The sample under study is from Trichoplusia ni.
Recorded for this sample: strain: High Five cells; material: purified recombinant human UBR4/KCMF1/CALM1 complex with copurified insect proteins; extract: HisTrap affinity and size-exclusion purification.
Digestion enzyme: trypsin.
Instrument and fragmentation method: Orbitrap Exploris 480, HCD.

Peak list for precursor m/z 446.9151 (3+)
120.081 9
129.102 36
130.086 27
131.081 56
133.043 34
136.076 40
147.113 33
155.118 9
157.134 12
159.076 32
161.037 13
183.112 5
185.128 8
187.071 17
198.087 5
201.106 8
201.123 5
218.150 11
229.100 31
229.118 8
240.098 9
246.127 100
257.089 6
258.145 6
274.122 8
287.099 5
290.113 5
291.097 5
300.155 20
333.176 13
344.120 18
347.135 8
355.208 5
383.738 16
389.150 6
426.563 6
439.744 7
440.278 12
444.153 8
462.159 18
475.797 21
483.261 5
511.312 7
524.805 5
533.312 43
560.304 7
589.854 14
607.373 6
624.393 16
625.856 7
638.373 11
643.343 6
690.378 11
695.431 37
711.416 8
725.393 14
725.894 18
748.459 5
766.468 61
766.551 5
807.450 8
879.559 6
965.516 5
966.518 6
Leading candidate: C[+57.0215]LDALAALRHAK
Match confidence: near certain, 99%
Modified residues: carbamidomethylation on C1
Theoretical neutral mass: 1337.7238 Da
Mass error: -0.2 ppm
Matched intensity: 60%
Source protein: Zinc finger RNA-binding protein isoform X1 (LOC113503285, A0A7E5WJM6)
Protein positions: 745-756
Explained peaks: y1-H2O at 129.102, y1-NH3 at 130.086, a1 at 133.043, y1 at 147.113, internal-AL-CO at 157.134, internal-DA-CO at 159.076, internal-AL at 185.128, internal-DA at 187.071, y2-NH3 at 201.123, y2 at 218.150, internal-LD at 229.118, a2 at 246.127, b2 at 274.122, internal-LDA at 300.155, y3 at 355.208, y7^2+ at 383.738, b3 at 389.150, y8^2+ at 440.278, y9^2+ at 475.797, y4 at 511.312, y10^2+ at 533.312, y11^2+ at 589.854, y5-NH3 at 607.373, y5 at 624.393, y6 at 695.431, y7 at 766.468, y8 at 879.559, b9-H2O at 966.518